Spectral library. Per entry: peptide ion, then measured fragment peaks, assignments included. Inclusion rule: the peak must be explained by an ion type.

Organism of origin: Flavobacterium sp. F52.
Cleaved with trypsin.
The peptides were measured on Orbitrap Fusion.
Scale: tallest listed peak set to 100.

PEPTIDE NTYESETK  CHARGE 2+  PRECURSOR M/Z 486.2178
230.152 = 2% [y2-H2O],
248.162 = 16% [y2],
265.120 = 3% [int TY],
275.102 = 11% [int YE-H2O],
293.113 = 6% [int YE],
300.120 = 4% [int SET-H2O],
318.130 = 4% [int SET],
361.149 = 3% [b3-H2O],
362.134 = 5% [b3-NH3],
377.203 = 6% [y3],
378.677 = 3% [y6²⁺],
380.145 = 2% [int YES],
420.187 = 2% [y7-H2O²⁺],
446.227 = 7% [y4-H2O],
464.234 = 55% [y4],
477.212 = 9% [parent-H2O²⁺],
477.710 = 14% [parent-NH3²⁺],
491.179 = 5% [b4-NH3],
575.265 = 31% [y5-H2O],
593.277 = 92% [y5],
738.328 = 9% [y6-H2O],
756.337 = 100% [y6],
857.383 = 17% [y7]
Conf.: firm, 99%

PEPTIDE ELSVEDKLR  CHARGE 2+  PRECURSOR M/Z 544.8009
215.141 = 8% [a2],
225.125 = 3% [b2-H2O],
243.135 = 4% [b2],
288.204 = 4% [y2],
312.155 = 9% [b3-H2O],
316.150 = 2% [int SVE],
321.681 = 5% [y5-H2O²⁺],
330.165 = 4% [b3],
330.687 = 1% [y5²⁺],
357.210 = 1% [int DKL],
373.173 = 3% [int EDK],
399.274 = 1% [y3-NH3],
411.224 = 2% [b4-H2O],
414.732 = 1% [y7-H2O²⁺],
416.297 = 18% [y3],
423.736 = 21% [y7²⁺],
471.275 = 1% [y8-H2O²⁺],
471.762 = 2% [y8-NH3²⁺],
480.279 = 13% [y8²⁺],
531.323 = 32% [y4],
535.794 = 39% [parent-H2O²⁺],
642.355 = 7% [y5-H2O],
643.339 = 8% [y5-NH3],
660.365 = 80% [y5],
742.410 = 4% [y6-NH3],
759.433 = 38% [y6],
828.453 = 4% [y7-H2O],
829.442 = 6% [y7-NH3],
846.464 = 100% [y7],
959.546 = 2% [y8]
Conf.: firm, 99%